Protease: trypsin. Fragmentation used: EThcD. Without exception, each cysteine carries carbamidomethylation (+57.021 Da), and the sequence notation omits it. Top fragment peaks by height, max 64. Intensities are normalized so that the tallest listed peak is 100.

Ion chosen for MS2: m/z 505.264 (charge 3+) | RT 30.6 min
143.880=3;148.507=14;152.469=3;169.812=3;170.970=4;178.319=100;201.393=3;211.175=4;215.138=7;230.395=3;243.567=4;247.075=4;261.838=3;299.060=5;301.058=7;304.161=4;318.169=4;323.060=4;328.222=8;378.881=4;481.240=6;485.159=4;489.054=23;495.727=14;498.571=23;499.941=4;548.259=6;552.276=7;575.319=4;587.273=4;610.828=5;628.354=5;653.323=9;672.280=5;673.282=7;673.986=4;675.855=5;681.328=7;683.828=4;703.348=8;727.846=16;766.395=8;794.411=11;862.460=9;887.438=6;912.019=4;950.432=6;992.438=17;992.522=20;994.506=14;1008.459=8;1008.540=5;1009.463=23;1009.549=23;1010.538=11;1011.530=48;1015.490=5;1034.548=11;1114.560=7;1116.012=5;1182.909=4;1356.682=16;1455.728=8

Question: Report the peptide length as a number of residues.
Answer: Peptide length = 14 residues.

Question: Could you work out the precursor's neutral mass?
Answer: 1512.770 Da; that is (m/z − 1.00728) times 3.

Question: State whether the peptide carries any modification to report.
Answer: No, nothing to report.

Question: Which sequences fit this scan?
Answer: YGGSVATHPQVIER
Reliability: 99%

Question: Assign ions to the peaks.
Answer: 304.161 -> y2 | 575.319 -> y10²⁺ | 675.855 -> y13²⁺ | 628.354 -> z5 | 862.460 -> z7 | 1034.548 -> z9 | 610.828 -> z11²⁺ | 481.240 -> c5 | 552.276 -> c6 | 653.323 -> c7 | 887.438 -> c9 | 1015.490 -> c10 | 1114.560 -> c11 | 1356.682 -> c13

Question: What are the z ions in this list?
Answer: z5, z7, z9 and z11.